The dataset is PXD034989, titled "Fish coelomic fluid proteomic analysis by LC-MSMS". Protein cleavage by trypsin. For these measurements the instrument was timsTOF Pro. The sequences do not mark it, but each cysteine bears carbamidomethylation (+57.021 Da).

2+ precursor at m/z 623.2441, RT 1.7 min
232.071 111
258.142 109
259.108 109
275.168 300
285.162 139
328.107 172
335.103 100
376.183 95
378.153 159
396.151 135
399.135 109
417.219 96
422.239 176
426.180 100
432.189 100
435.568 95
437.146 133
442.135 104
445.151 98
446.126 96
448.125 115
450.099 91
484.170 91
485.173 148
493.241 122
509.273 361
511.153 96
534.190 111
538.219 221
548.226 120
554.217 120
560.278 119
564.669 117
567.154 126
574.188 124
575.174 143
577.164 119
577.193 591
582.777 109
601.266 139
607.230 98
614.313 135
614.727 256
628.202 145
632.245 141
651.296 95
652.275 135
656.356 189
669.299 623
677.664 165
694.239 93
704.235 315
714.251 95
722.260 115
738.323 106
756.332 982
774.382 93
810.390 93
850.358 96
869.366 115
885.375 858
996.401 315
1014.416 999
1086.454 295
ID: CAEESCSFQK
Probability: 99%
Modified residues: only the fixed ones
Molecular formula: C49H76N14O20S2
Theoretical neutral mass: 1244.4802 Da
Bonds covered: 7 of 9
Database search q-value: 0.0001
Precursor neutral mass: 1244.474 Da
Assignments:
1014.416: y8
756.332: y6
885.375: y7
669.299: y5
577.193: b5
509.273: y4
996.401: y8-H2O
275.168: y2
614.727: parent-NH3++
422.239: y3
652.275: y5-NH3
232.071: b2
258.142: y2-NH3
738.323: y6-H2O
335.103: internal-SCS
651.296: y5-H2O